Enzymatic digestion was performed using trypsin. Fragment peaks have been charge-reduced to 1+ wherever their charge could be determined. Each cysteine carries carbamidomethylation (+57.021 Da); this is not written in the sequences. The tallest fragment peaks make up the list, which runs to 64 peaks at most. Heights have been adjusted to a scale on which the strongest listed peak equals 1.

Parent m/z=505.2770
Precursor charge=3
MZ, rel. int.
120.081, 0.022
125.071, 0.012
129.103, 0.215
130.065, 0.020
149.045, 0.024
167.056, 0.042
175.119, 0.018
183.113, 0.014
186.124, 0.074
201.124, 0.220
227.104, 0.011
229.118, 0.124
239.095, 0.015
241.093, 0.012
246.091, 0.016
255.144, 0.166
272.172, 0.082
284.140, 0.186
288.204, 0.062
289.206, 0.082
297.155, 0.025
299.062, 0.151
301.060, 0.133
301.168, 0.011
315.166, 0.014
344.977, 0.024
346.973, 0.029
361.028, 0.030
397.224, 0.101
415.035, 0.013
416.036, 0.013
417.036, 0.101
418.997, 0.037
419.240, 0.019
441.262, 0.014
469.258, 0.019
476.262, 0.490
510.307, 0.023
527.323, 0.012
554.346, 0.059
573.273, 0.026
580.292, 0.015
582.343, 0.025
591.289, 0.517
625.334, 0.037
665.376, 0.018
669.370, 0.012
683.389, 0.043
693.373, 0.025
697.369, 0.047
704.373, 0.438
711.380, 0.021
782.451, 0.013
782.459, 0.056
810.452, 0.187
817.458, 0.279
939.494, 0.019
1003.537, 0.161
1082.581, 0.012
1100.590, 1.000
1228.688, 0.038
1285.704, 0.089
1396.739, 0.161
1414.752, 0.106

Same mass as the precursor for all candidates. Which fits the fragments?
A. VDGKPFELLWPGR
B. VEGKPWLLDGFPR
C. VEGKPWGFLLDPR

Chosen: B (VEGKPWLLDGFPR). b and y ions matched: 2 for A, 15 for B and 10 for C.

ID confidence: 99%
Annotation:
mz,ion
175.119,y1
272.172,y2
419.240,y3
476.262,y4
591.289,y5
704.373,y6
817.458,y7
1003.537,y8
1100.590,y9
1228.688,y10
1285.704,y11
1414.752,y12
229.118,b2
697.369,b6
810.452,b7
255.144,y2-NH3
573.273,y5-H2O
1082.581,y9-H2O
1396.739,y12-H2O
201.124,a2
669.370,a6
782.459,a7
186.124,internal GK
284.140,internal PW
297.155,internal EGK-H2O
315.166,internal EGK
397.224,internal PWL
469.258,internal GKPW
510.307,internal PWLL
625.334,internal PWLLD
120.081,imm(F)